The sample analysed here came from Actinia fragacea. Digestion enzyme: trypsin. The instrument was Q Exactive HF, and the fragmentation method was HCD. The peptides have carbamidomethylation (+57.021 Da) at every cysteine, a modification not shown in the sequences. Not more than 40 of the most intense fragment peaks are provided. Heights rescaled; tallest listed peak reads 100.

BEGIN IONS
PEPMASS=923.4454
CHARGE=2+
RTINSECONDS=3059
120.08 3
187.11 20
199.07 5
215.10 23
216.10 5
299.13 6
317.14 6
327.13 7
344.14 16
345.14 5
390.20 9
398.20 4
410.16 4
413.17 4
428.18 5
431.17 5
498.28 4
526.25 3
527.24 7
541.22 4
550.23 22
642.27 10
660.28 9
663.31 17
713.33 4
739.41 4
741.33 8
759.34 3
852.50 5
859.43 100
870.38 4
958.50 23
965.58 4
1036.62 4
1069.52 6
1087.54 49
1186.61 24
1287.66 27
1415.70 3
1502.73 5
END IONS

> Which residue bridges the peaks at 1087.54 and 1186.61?
The gap is 99.07, which matches valine (V), residue mass 99.07.

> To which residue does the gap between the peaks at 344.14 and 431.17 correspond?
Observed 87.03, residue mass 87.03, matched to serine (S).

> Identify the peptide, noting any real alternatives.
DVESQTVEVPVICGGEK (prob. 99%)

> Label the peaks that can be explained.
187.11  a2
215.10  b2
216.10  SQ internal
299.13  SQT-H2O internal
317.14  SQT internal
327.13  ESQ-H2O internal
344.14  b3
345.14  ESQ internal
390.20  y4
413.17  b4-H2O
431.17  b4
541.22  b5-H2O
550.23  y5
642.27  b6-H2O
660.28  b6
663.31  y6
741.33  b7-H2O
759.34  b7
859.43  y8
870.38  b8-H2O
958.50  y9
1069.52  y10-H2O
1087.54  y10
1186.61  y11
1287.66  y12
1502.73  y14

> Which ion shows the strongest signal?
The peak at m/z 859.43 is assigned to y8, which represents the last 8 residues (PVICGGEK), charge 1+.

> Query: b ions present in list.
b2, b3, b4, b6 and b7.